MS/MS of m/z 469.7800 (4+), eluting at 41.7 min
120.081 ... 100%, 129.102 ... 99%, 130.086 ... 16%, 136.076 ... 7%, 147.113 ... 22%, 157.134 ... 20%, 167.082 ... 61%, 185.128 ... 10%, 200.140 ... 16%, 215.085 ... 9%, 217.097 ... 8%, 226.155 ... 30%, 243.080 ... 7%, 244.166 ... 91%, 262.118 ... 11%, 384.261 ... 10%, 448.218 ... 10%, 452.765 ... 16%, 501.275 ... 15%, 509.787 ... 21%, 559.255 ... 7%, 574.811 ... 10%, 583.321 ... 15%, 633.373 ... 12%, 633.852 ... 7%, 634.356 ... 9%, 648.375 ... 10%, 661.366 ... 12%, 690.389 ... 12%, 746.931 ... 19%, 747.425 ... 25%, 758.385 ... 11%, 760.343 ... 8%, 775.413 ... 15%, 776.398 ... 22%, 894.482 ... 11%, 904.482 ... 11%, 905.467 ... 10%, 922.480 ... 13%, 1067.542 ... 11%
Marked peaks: 147.113: y_1, 448.218: y_3, 776.398: y_6, 904.482: y_7, 1067.542: y_8, 633.852: y_10^2+, 690.389: y_11^2+, 746.931: y_12^2+, 185.128: b_2, 384.261: b_4, 129.102: y_1-H2O, 130.086: y_1-NH3, 559.255: y_4-NH3, 758.385: y_6-H2O, 157.134: a_2, 136.076: imm. Y, 634.356: y_10^2+ isotope
Best candidate: LAAKLLAKYKSLQWDK (confident, 99%)
PTMs: none
Elemental formula: C89H146N22O22
Calculated mass: 1875.0982 Da
Explained intensity: 36%
Protein: N-acetylgalactosamine kinase (GALK2, Q01415)
Protein's organism: Homo sapiens
Order taken from the database: L1-A2, A3-K4, A7-K8, S11-Q13, W14-D15

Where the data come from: Sample source (organism): Homo sapiens. The proteins had been digested by trypsin. Spectra were acquired by HCD fragmentation.